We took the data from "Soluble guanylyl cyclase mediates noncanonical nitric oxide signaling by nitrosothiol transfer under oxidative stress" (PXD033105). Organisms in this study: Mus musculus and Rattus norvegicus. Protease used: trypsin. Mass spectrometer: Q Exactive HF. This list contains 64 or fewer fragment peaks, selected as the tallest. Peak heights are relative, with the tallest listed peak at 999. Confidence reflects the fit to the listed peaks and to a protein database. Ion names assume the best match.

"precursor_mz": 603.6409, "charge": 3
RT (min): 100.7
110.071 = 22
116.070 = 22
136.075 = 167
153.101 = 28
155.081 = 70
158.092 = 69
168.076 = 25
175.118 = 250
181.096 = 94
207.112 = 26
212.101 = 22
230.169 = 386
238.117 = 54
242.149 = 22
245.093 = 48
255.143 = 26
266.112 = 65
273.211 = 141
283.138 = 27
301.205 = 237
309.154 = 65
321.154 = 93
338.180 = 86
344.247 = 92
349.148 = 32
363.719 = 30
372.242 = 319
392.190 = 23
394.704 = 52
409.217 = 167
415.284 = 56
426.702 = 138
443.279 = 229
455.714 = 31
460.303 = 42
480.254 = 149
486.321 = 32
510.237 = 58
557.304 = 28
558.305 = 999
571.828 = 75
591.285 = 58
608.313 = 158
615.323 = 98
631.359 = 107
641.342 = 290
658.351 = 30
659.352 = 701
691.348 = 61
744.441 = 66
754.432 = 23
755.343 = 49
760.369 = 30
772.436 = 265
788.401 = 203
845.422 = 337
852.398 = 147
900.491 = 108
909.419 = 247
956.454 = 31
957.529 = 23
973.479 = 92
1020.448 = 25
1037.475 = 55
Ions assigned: 558.305: b4 | 659.352: b5 | 230.169: tag ion | 845.422: y8-CH4SO | 372.242: b2 | 641.342: b5-H2O | 772.436: b6 | 175.118: y1 | 909.419: y8 | 301.205: b1 | 443.279: b3 | 788.401: y7-CH4SO | 409.217: y3 | 136.075: imm Y | 608.313: y5 | 480.254: y4 | 852.398: y7 | 273.211: a1 | 426.702: y7++ | 900.491: b7 | 631.359: a5 | 321.154: y2-NH3 | 973.479: y9-CH4SO | 344.247: a2 | 338.180: y2 | 155.081: internal GP | 158.092: y1-NH3 | 744.441: a6 | 691.348: y6-CH4SO | 591.285: y5-NH3 | 415.284: a3 | 1037.475: y9 | 394.704: y7-CH4SO++ | 755.343: y6 | 245.093: internal PM[Oxidation] | 283.138: internal QGP | 1020.448: y9-NH3 | 754.432: b6-H2O | 392.190: y3-NH3 | 242.149: internal LQ
Candidate: [TMT6plex]-AAADTLQGPM[Oxidation]QAAYR, 99%
Calculated mass: 1807.9090 Da
Cleavages seen: 14 of 14
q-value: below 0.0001
Precursor neutral mass: 1807.901 Da
Residues the ladder does not order: none